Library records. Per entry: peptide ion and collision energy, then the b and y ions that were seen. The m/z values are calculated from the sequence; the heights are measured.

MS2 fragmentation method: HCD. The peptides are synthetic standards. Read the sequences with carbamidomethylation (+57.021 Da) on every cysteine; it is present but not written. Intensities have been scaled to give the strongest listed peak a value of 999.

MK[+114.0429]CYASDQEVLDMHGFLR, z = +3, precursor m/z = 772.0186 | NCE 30
mz:175.119 ab:280 y1+
mz:288.203 ab:110 y2+
mz:315.180 ab:220 y5++
mz:374.186 ab:330 b2+
mz:380.700 ab:90 y6++
mz:384.662 ab:70 b5++
mz:435.271 ab:80 y3+
mz:438.213 ab:160 y7++
mz:485.691 ab:90 b7++
mz:492.293 ab:509 y4+
mz:494.755 ab:100 y8++
mz:534.216 ab:240 b3+
mz:544.289 ab:200 y9++
mz:608.811 ab:70 y10++
mz:614.242 ab:230 b9++
mz:629.352 ab:599 y5+
mz:672.840 ab:100 y11++
mz:697.280 ab:100 b4+
mz:730.354 ab:90 y12++
mz:760.392 ab:609 y6+
mz:768.317 ab:170 b5+
mz:773.870 ab:220 y13++
mz:809.388 ab:390 y14++
mz:855.349 ab:80 b6+
mz:875.419 ab:959 y7+
mz:890.920 ab:400 y15++
mz:970.376 ab:80 b7+
mz:970.935 ab:619 y16++
mz:988.503 ab:999 y8+
mz:1087.572 ab:559 y9+
mz:1216.614 ab:230 y10+
mz:1227.477 ab:110 b9+
mz:1344.673 ab:80 y11+
mz:1546.732 ab:90 y13+

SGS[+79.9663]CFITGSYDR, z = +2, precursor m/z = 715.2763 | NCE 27
mz:145.061 ab:10 b2+
mz:175.119 ab:80 y1+
mz:290.146 ab:40 y2+
mz:312.059 ab:20 b3+
mz:453.209 ab:80 y3+
mz:472.090 ab:10 b4+
mz:540.241 ab:80 y4+
mz:559.750 ab:30 y9++
mz:597.263 ab:480 y5+
mz:619.158 ab:20 b5+
mz:698.310 ab:999 y6+
mz:811.394 ab:629 y7+
mz:958.463 ab:250 y8+
mz:1118.494 ab:70 y9+

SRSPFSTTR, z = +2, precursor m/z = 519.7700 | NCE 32
mz:175.119 ab:829 y1+
mz:244.140 ab:420 b2+
mz:331.172 ab:240 b3+
mz:354.687 ab:280 y6++
mz:377.214 ab:60 y3+
mz:398.203 ab:150 y7++
mz:428.225 ab:80 b4+
mz:464.246 ab:170 y4+
mz:476.254 ab:60 y8++
mz:575.294 ab:190 b5+
mz:611.315 ab:170 y5+
mz:662.326 ab:210 b6+
mz:708.367 ab:969 y6+
mz:763.373 ab:250 b7+
mz:795.400 ab:999 y7+
mz:864.421 ab:360 b8+

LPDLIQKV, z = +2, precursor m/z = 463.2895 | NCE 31
mz:118.086 ab:310 y1+
mz:211.144 ab:190 b2+
mz:246.181 ab:390 y2+
mz:326.171 ab:390 b3+
mz:374.240 ab:100 y3+
mz:406.747 ab:999 y7++
mz:439.255 ab:260 b4+
mz:487.324 ab:130 y4+
mz:552.339 ab:60 b5+
mz:600.408 ab:150 y5+
mz:715.435 ab:300 y6+
mz:812.488 ab:350 y7+

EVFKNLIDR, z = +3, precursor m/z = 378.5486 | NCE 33
mz:175.119 ab:739 y1+
mz:229.118 ab:40 b2+
mz:290.146 ab:999 y2+
mz:379.730 ab:110 y6++
mz:403.230 ab:789 y3+
mz:453.264 ab:50 y7++
mz:516.314 ab:260 y4+
mz:630.357 ab:569 y5+
mz:758.452 ab:80 y6+

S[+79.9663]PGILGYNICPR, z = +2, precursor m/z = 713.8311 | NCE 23
mz:175.119 ab:30 y1+
mz:265.058 ab:60 b2+
mz:272.172 ab:110 y2+
mz:322.080 ab:50 b3+
mz:432.202 ab:120 y3+
mz:435.164 ab:370 b4+
mz:496.753 ab:50 y8++
mz:545.286 ab:60 y4+
mz:548.248 ab:120 b5+
mz:553.295 ab:70 y9++
mz:581.805 ab:60 y10++
mz:630.332 ab:40 y11++
mz:659.329 ab:160 y5+
mz:768.333 ab:20 b7+
mz:822.393 ab:110 y6+
mz:879.414 ab:729 y7+
mz:992.498 ab:999 y8+
mz:995.460 ab:30 b9+
mz:1105.582 ab:90 y9+
mz:1155.490 ab:50 b10+
mz:1162.604 ab:30 y10+